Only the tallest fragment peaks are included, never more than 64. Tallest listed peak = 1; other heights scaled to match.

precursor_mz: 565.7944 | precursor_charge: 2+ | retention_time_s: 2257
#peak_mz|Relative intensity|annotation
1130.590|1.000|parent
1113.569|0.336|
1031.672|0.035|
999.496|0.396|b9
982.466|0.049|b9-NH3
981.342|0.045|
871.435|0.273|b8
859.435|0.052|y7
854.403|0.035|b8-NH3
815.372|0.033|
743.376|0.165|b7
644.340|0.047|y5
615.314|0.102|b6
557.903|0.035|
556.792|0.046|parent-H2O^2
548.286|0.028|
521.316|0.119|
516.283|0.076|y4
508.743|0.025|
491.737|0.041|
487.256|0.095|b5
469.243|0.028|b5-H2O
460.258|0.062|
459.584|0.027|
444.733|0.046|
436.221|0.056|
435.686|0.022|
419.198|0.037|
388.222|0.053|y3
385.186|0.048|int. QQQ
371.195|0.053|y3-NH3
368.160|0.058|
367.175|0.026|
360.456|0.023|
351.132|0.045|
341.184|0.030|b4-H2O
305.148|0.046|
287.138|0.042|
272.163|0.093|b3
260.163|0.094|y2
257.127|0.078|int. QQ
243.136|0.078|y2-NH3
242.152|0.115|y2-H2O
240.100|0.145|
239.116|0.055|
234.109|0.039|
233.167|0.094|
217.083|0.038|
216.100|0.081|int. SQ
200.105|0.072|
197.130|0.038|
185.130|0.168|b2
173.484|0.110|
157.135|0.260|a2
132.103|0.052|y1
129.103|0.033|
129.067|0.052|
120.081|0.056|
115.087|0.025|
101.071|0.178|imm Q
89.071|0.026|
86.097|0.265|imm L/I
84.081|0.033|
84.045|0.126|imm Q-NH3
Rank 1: ALSSQQQQQL
Estimated confidence: confident
PTMs: none | Calculated monoisotopic mass: 1129.5728 Da | Share of listed intensity explained: 67% | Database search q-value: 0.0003 | Observed mass: 1129.574 Da | Residues whose order the peaks leave open: A1-L2, S4-Q5

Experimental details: The sample was taken from Homo sapiens. Conditions of this sample: run type: fraction series; strain: SK-N-MC expressing HLA-A*02:01; material: cells; health: Ewing sarcoma; treatment: untreated; extract: HLA class I peptides (bb7.2 immunoprecipitation); fraction: 10. No protease was added before measurement. The instrument was Orbitrap Fusion.